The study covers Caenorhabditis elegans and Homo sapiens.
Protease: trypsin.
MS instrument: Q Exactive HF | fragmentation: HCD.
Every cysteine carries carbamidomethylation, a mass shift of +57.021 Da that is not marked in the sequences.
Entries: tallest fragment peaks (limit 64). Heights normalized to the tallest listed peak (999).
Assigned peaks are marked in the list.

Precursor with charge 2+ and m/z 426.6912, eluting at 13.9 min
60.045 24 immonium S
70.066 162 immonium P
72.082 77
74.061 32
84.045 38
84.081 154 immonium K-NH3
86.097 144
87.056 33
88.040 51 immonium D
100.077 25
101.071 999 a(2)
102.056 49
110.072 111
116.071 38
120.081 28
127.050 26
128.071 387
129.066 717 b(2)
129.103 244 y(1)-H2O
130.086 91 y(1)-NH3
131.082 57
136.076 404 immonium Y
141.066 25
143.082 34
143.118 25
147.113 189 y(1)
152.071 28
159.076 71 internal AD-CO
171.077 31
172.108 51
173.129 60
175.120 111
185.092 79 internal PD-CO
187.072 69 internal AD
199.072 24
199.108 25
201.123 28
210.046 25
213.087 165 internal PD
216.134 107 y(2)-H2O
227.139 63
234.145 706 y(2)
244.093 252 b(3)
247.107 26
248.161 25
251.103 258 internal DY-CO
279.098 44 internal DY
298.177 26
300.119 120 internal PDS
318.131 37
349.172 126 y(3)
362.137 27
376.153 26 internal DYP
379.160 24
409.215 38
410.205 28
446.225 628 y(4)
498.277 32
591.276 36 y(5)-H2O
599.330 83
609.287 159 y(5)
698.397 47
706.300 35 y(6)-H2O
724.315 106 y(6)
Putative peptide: GADYPDSK - confident, 99%
Modified residues: none
Formula: C36H53N9O15
Calculated mass: 851.3661 Da
Error: +2.0 ppm
Intensity explained: 75%
Protein: Histidine acid phosphatase (pho-14, O17373)
Protein positions: 154-161
Observed mass: 851.368 Da
Order taken from the database: G1-A2